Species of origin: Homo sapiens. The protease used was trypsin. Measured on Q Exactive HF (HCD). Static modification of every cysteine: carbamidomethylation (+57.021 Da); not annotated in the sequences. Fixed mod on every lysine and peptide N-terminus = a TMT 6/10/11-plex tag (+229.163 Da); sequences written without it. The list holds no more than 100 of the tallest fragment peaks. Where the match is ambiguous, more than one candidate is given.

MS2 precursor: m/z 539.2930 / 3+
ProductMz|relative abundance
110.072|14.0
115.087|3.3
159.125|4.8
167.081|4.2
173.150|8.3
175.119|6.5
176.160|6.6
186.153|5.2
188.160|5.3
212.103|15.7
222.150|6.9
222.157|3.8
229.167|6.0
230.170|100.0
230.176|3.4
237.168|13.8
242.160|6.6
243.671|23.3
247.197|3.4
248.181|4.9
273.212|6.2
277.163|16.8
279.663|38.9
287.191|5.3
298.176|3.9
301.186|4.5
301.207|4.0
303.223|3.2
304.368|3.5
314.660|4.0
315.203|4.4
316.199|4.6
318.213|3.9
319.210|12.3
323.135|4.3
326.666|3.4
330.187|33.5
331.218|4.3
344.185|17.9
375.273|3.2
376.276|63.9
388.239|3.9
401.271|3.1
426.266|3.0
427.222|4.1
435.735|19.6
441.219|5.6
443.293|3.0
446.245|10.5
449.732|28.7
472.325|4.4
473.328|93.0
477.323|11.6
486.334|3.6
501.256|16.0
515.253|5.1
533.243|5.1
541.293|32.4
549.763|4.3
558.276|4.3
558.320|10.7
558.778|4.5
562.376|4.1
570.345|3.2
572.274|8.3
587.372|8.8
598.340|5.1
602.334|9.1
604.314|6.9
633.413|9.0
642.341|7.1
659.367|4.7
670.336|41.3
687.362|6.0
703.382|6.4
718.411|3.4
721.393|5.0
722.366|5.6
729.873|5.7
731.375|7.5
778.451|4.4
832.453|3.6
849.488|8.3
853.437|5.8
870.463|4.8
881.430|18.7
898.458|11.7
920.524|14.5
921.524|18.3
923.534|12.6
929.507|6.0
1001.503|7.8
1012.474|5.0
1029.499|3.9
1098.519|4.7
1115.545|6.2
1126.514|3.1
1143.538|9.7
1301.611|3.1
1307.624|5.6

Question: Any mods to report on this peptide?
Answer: No, nothing to report.

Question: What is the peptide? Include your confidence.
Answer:
1) GRDEPNMNPK, probability 0.99

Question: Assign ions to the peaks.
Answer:
* 212.103 = int PN
* 222.150 = b2²⁺
* 230.170 = whole tag
* 237.168 = y2²⁺
* 279.663 = b3²⁺
* 287.191 = b1
* 344.185 = b4²⁺
* 376.276 = y1
* 426.266 = b2-NH3
* 441.219 = b6-NH3²⁺
* 443.293 = b2
* 449.732 = b6²⁺
* 473.328 = y2
* 515.253 = b7²⁺
* 541.293 = b3-NH3
* 558.320 = b3
* 570.345 = y3-NH3
* 572.274 = b8²⁺
* 587.372 = y3
* 659.367 = a4
* 670.336 = b4-NH3
* 687.362 = b4
* 718.411 = y4
* 832.453 = y5
* 870.463 = a6
* 881.430 = b6-NH3
* 898.458 = b6
* 929.507 = y6
* 1001.503 = a7
* 1012.474 = b7-NH3
* 1029.499 = b7
* 1115.545 = a8
* 1126.514 = b8-NH3
* 1143.538 = b8